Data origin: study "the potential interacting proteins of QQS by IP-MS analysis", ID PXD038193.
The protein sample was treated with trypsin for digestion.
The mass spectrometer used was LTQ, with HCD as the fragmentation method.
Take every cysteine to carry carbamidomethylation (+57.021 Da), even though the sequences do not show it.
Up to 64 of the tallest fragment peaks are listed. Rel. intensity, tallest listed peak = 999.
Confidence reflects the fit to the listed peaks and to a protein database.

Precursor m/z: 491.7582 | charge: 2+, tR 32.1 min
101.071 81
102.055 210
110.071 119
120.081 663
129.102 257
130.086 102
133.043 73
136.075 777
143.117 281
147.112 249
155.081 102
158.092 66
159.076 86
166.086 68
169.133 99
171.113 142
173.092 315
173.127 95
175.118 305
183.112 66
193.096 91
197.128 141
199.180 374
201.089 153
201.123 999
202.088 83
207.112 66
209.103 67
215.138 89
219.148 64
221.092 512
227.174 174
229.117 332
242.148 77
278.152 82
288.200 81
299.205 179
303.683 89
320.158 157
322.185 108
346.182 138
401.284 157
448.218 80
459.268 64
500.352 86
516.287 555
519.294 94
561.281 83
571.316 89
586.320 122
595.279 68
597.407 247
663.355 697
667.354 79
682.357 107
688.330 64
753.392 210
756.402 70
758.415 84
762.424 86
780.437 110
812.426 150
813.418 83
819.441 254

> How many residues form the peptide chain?
9 residues in total.

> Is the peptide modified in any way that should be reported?
Modifications to report: none.

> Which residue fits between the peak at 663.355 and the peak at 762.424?
Observed 99.069, residue mass 99.068, matched to valine (V).

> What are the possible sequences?
1. YGVFGLGNR 99%

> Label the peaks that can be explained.
120.081  imm F
136.075  imm Y
158.092  y1-17
175.118  y1
193.096  a2
221.092  b2
320.158  b3
346.182  y3
459.268  y4
516.287  y5
663.355  y6
762.424  y7
819.441  y8

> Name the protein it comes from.
NADPH--cytochrome P450 reductase 2 (ATR2, Q9SUM3), residues 199 to 207 (not unique: other genes encoding it, 2).

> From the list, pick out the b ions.
b2 and b3.

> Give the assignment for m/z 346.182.
mz=346.182; ion=y3; description=the last 3 residues (GNR), charge 1+